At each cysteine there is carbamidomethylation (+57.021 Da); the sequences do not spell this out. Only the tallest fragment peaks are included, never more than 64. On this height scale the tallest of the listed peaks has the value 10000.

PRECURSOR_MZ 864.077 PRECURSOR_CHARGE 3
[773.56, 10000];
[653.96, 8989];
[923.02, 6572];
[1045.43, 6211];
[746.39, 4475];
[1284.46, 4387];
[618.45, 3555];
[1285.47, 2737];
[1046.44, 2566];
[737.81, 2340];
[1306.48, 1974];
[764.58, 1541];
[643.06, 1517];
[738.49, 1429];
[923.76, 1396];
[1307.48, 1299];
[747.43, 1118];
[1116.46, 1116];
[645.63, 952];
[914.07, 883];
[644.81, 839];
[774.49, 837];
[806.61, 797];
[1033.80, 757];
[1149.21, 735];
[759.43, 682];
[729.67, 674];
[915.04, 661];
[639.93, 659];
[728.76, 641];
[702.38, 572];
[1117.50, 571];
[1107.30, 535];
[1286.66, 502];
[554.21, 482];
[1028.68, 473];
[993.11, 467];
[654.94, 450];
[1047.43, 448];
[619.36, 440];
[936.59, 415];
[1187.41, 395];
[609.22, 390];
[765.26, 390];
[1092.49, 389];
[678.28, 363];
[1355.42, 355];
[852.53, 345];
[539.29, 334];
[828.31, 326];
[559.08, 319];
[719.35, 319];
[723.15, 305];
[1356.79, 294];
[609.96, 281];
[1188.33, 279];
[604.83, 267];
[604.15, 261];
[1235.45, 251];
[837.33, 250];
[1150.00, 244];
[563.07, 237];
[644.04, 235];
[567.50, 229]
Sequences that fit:
1) (ac)-MFGFGHHHNQAPAAPSDPNQIFK [confident]
Chemical formula: C117H164N34O32S
Bond coverage: 8 of 22
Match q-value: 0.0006
Measured neutral mass: 2589.209 Da
Fragment annotation: 773.56 -> b14²⁺, 653.96 -> b11²⁺, 923.02 -> b17²⁺, 1045.43 -> y9, 746.39 -> y6, 1284.46 -> y12, 618.45 -> b10²⁺, 1285.47 -> y12 iso1, 1046.44 -> y9 iso1, 737.81 -> b13²⁺, 1306.48 -> b11, 764.58 -> b14-H2O²⁺ or b14-NH3²⁺, 643.06 -> y12²⁺, 1307.48 -> b11 iso1, 747.43 -> y6 iso1, 1116.46 -> y10, 914.07 -> b17-H2O²⁺, 644.81 -> b11-H2O²⁺, 702.38 -> b12²⁺, 1117.50 -> y10 iso1, 936.59 -> y17²⁺, 1092.49 -> b20²⁺, 678.28 -> y13²⁺, 828.31 -> a7, 719.35 -> b6, 1235.45 -> b10

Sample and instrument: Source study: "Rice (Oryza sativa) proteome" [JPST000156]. The origin of the sample is Oryza sativa. The sample: material: undifferentiated cultured cells; extract: tryptic digest; fraction: IEF fraction 4. enzyme=trypsin. Acquired on LTQ Orbitrap. Fragment masses are of low resolution, good to about 0.5 m/z.